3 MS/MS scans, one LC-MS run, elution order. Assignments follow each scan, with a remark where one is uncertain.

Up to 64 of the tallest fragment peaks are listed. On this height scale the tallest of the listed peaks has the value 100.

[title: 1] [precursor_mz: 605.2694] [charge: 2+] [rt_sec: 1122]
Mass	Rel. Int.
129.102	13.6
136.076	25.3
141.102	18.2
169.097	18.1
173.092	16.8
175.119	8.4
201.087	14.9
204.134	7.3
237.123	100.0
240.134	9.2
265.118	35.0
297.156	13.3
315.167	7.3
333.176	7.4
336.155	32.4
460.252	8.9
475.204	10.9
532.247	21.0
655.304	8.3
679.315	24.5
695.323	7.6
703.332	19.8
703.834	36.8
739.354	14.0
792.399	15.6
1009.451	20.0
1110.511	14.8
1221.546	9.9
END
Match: AEGC[Carbamidomethyl]LFGNGER
Probability correct: 0.95
Formula: C49H76N16O18S
Theoretical neutral mass: 1208.5244 Da
Observed mass: 1208.524 Da
Order taken from the database: A1-E2, G3-C4, G7-E10
Ion assignments:
175.12  y1
532.25  y5
679.32  y6
792.40  y7
1009.45  y9
201.09  b2
173.09  a2

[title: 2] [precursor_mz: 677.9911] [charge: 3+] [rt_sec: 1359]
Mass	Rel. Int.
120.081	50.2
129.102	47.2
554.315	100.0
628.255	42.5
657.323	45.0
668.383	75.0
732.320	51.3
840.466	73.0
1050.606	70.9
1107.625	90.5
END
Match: SDM[Oxidation]GC[Carbamidomethyl]GSTIGPITASHLGVR
Probability correct: 0.60
Observed mass: 2030.951 Da
Ion assignments:
668.38  y6
840.47  y8
1050.61  y10
1107.63  y11
554.32  y11++

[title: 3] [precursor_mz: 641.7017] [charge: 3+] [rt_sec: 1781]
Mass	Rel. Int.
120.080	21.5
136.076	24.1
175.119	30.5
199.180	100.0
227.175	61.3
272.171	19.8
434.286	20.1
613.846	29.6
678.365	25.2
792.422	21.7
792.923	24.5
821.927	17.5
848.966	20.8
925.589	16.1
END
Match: LLILDEPTAGVDIELRR
Probability correct: 0.90
Formula: C85H147N23O27
Theoretical neutral mass: 1922.0837 Da
Observed mass: 1922.083 Da
Order taken from the database: L4-D5, P7-R16
Ion assignments:
175.12  y1
613.85  y11++
678.37  y12++
792.42  y14++
848.97  y15++
227.18  b2
199.18  a2
792.92  y14++ isotope

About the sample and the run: Proteins briefly run into SDS-PAGE, excised as a single band, trypsin-digested; peptides analysed by LC-MS/MS on an Orbitrap Astral. The sample: material: biological traces on historical clothing; extract: SDS-PAGE single band, trypsin digest. Digested with trypsin. Acquisition instrument: Orbitrap Astral.